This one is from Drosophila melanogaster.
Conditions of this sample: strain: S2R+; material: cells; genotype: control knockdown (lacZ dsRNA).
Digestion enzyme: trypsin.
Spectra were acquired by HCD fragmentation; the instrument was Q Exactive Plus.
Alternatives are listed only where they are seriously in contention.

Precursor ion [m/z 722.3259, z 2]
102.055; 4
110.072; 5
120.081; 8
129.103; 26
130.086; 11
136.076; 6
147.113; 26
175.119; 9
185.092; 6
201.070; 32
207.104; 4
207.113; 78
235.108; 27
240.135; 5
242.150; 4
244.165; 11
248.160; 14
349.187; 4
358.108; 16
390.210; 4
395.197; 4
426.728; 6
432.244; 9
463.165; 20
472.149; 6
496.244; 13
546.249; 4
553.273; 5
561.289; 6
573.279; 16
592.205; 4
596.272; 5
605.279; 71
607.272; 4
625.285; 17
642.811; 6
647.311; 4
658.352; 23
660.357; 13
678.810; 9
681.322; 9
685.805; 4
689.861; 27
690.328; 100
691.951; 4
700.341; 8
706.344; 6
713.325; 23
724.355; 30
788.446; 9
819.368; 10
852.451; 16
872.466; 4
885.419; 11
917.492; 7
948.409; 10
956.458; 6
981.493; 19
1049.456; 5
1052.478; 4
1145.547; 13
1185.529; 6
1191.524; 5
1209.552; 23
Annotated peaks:
ion	m/z
y1 +K	147.113
y2 +T	248.160
y3 +M[+15.9949]	395.197
y4 +T	496.244
y5 +E	625.285
y6 +V	724.355
y7 +K	852.451
y7(2+)	426.728
y8 +E	981.493
y9 +C[+125.0477]	1209.552
y9(2+)	605.279
y10(2+) +F	678.810
b2 +SF	235.108
b3 +C[+125.0477]	463.165
b4 +E	592.205
b6 +KV	819.368
b7 +E	948.409
b8 +T	1049.456
y1-H2O	129.103
y1-NH3	130.086
y4-CH4SO	432.244
y5-CH4SO	561.289
y5-H2O	607.272
y6-CH4SO	660.357
y6-H2O	706.344
y7-CH4SO	788.446
y8-CH4SO	917.492
y9-CH4SO	1145.547
y9-CH4SO(2+)	573.279
y9-H2O(2+)	596.272
a2	207.113
prec-CH4SO(2+)	690.328
prec-H2O(2+)	713.325
int C[+125.0477]E	358.108
immonium E	102.055
immonium F	120.081
Peptide: SFC[+125.0477]EKVETM[+15.9949]TK [99%]
Elemental formula: C61H98N14O22S2
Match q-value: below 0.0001
Organism: Drosophila melanogaster
Observed mass: 1442.637 Da
Residues whose order the peaks leave open: none
Likely interfering peptide: EMNDAGQFYTNR (2+), giving y1 175.119, y3 390.210, y4 553.273, y5 700.341, y7 885.419, y8 956.458, y10 1185.529